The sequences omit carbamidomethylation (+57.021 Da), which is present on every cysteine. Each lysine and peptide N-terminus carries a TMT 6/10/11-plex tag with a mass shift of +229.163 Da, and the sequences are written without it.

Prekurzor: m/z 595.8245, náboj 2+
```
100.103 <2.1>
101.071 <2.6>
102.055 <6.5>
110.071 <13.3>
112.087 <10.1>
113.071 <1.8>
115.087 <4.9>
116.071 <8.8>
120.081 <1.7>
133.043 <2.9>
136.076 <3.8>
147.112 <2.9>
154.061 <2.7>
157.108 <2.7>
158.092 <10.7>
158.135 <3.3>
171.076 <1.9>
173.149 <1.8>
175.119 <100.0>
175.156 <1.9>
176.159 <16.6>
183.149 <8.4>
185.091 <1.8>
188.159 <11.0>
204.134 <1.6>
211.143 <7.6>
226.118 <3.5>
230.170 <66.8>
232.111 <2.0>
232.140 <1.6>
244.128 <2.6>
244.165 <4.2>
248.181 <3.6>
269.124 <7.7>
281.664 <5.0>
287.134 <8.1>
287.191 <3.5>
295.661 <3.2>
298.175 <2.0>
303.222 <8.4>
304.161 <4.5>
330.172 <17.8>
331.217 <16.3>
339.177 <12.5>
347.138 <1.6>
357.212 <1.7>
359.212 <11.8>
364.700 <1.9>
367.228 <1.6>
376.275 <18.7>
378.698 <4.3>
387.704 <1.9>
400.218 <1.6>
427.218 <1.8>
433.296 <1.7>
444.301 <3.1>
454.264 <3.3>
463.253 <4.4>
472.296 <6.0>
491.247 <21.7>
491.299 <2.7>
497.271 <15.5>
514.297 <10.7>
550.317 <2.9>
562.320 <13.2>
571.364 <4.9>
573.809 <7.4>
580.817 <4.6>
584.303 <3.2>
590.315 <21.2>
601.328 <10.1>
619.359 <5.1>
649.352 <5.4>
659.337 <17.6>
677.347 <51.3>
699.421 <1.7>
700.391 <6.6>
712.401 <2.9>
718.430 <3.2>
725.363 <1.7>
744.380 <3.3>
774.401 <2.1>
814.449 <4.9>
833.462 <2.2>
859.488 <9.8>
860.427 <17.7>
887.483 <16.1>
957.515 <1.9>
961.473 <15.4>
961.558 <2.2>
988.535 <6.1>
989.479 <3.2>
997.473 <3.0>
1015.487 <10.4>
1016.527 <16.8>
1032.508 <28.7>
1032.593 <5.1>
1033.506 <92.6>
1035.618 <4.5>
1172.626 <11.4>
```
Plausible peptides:
* TCVSPLER (confidence 0.99)
Chemical formula: C47[13C]4H88N13[15N]O16S
Monoisotopic mass: 1189.6328 Da
Mass error: +1.4 ppm
Share of listed intensity explained: 54%
Bonds covered: 7 of 7
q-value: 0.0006
From protein: Mitochondrial carrier protein (NEMVEDRAFT_v1g128500, A7SR69)
Species: Nematostella vectensis
Observed mass: 1189.634 Da
Matched peaks: 175.12 [y1]; 230.17 [intact tag]; 677.35 [b4]; 491.25 [b2]; 590.32 [b3]; 860.43 [y7]; 659.34 [b4-H2O]; 1016.53 [b7]; 331.22 [b1]; 887.48 [b6]; 497.27 [y4-NH3]; 562.32 [a3]; 158.09 [y1-NH3]; 514.30 [y4]; 112.09 [imm R-NH3]; 601.33 [y5]; 859.49 [a6]; 183.15 [internal PL-CO]; 303.22 [a1]; 287.13 [y2-NH3]; 211.14 [internal PL]; 700.39 [y6]; 102.06 [imm E]; 988.54 [a7]; 649.35 [a4]; 304.16 [y2]; 463.25 [a2]; 584.30 [y5-NH3]; 133.04 [imm C(cam)]; 157.11 [y1-H2O]; 774.40 [b5]; 298.18 [internal SPL]; 185.09 [internal SP]; 427.22 [internal SPLE]; 400.22 [y3-NH3]; 347.14 [internal CVS]

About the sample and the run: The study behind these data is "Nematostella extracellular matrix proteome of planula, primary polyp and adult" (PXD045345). The sample analysed here came from Nematostella vectensis. The study defines the extracellular matrix proteome (matrisome) of the sea anemone Nematostella vectensis and how it changes across life stages. Decellularized mesoglea from planula larvae (3 dpf), primary polyps (10 dpf) and adults was analysed in biological triplicates by TMT9plex quantitative proteomics with high pH fractionation. Sample details: material: decellularized mesoglea (extracellular matrix). Protease: trypsin. Data acquired on Q Exactive.